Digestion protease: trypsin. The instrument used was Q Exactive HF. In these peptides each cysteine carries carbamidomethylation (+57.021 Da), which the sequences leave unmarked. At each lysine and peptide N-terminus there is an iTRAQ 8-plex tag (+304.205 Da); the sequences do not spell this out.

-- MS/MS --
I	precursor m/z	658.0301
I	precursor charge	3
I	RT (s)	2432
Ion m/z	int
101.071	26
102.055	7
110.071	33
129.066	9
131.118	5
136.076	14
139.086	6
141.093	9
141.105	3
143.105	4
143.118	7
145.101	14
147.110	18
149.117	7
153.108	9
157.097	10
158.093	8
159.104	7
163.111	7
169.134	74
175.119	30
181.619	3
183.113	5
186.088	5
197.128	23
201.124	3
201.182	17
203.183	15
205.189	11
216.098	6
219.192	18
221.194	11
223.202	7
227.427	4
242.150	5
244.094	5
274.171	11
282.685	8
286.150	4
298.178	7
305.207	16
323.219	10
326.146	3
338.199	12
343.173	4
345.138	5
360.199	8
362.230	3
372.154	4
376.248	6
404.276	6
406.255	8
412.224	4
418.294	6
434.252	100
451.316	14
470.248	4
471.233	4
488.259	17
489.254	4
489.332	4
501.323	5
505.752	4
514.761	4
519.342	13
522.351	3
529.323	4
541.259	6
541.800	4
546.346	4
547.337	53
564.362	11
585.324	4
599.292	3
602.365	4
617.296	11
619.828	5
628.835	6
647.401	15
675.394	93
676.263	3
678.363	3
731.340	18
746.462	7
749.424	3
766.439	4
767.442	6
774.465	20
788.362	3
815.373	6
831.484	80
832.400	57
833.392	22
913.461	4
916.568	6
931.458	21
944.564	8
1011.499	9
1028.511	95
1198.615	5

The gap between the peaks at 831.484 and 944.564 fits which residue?
It works out to 113.080, which fits leucine or isoleucine (L/I) (residue mass 113.084).

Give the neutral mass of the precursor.
1971.068 Da, i.e. (m/z − 1.00728) × 3.

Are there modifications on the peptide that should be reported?
No, none to report.

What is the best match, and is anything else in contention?
ELQVGIPVTNEQGQR
Confidence in the match: 99%

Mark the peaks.
175.119: y1 | 360.199: y3 | 488.259: y4 | 617.296: y5 | 731.340: y6 | 832.400: y7 | 931.458: y8 | 1028.511: y9 | 514.761: y9(2+) | 1198.615: y11 | 434.252: b1 | 547.337: b2 | 675.394: b3 | 774.465: b4 | 831.484: b5 | 944.564: b6 | 158.093: y1-NH3 | 286.150: y2-NH3 | 343.173: y3-NH3 | 470.248: y4-H2O | 471.233: y4-NH3 | 599.292: y5-H2O | 815.373: y7-NH3 | 913.461: y8-H2O | 1011.499: y9-NH3 | 505.752: y9-H2O(2+) | 529.323: b2-H2O | 406.255: a1 | 519.342: a2 | 647.401: a3 | 157.097: internal-VG | 169.134: internal-PV-CO | 183.113: internal-VT-H2O | 186.088: internal-QG | 197.128: internal-PV | 201.124: internal-VT | 216.098: internal-TN | 242.150: internal-LQ | 244.094: internal-NE | 298.178: internal-PVT | 345.138: internal-TNE | 372.154: internal-NEQ | 541.259: internal-PVTNE | 101.071: Q immonium | 102.055: E immonium

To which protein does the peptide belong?
Sidoreflexin (SFXN3, A0A452DUW0), residues 199 to 213.

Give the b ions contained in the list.
b1, b2, b3, b4, b5 and b6.